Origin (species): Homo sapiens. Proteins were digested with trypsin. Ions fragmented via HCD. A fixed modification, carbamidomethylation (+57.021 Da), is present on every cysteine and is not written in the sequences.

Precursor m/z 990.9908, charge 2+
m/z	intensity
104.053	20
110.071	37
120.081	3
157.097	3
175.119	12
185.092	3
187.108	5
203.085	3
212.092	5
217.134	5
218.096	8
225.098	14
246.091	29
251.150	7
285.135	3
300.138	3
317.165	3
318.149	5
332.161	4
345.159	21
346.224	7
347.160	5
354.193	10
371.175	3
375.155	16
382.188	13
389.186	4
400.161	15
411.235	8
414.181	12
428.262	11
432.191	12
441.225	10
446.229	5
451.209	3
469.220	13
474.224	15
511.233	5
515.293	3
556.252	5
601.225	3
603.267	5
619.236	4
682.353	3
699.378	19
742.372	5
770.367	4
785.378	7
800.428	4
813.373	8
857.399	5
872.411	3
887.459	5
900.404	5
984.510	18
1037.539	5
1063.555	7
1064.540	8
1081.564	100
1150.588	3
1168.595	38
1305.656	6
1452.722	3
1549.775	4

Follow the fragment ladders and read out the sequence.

The precursor's neutral mass is 1979.967 Da, given m/z 990.9908 and charge 2+.

y ladder from the C-terminus, baseline water + proton = 19.018:
y1 175.119: +156.101 = R
y(n) 428.262: +253.143 = a gap (could be P + R, in either order)
y(n) 515.293: +87.031 = S
y(n) 699.378: +184.085 = a gap (could be P + S, in either order)
y(n) 800.428: +101.050 = T
y(n) 887.459: +87.031 = S
y(n) 984.510: +97.051 = P
y(n) 1081.564: +97.054 = P
y(n) 1168.595: +87.031 = S
y(n) 1305.656: +137.061 = H
y(n) 1452.722: +147.066 = F
y(n) 1549.775: +97.053 = P
The last y ion falls 431.20 short of MH+, which corresponds to an unassigned stretch

b series, reading in from the N-terminus, initial value a proton (1.007):
b2 246.091: +245.084 = a gap (could be M + N, in either order)
b3 345.159: +99.068 = V
b4 432.191: +87.032 = S
b(n) 813.373: +381.182 = an unassigned stretch
b(n) 900.404: +87.031 = S

That gives <245.084>VSPFHSPPST<184.085>S<253.143>R; these steps do not settle the rest.

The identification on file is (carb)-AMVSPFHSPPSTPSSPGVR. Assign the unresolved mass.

Gap 245.084 -> (carb)-AM (245.083)
Gap 184.085 -> PS (184.085)
Gap 253.143 -> PGV (253.143)
Peptide mass: 1979.952 Da (calculated).

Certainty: 0.99
Annotation:
175.119 y1
428.262 y4
515.293 y5
699.378 y7
800.428 y8
887.459 y9
984.510 y10
1081.564 y11
1168.595 y12
1305.656 y13
1452.722 y14
1549.775 y15
246.091 b2
345.159 b3
432.191 b4
813.373 b7
900.404 b8
411.235 y4-NH3
682.353 y7-NH3
1063.555 y11-H2O
1064.540 y11-NH3
1150.588 y12-H2O
414.181 b4-H2O
511.233 b5-H2O
218.096 a2
317.165 a3
785.378 a7
872.411 a8
157.097 int GV
185.092 int SP
187.108 int VS
225.098 int HS
285.135 int FH
300.138 int MVS-H2O
318.149 int MVS
332.161 int SPF
382.188 int PFH
469.220 int SPFH
104.053 imm M
110.071 imm H
120.081 imm F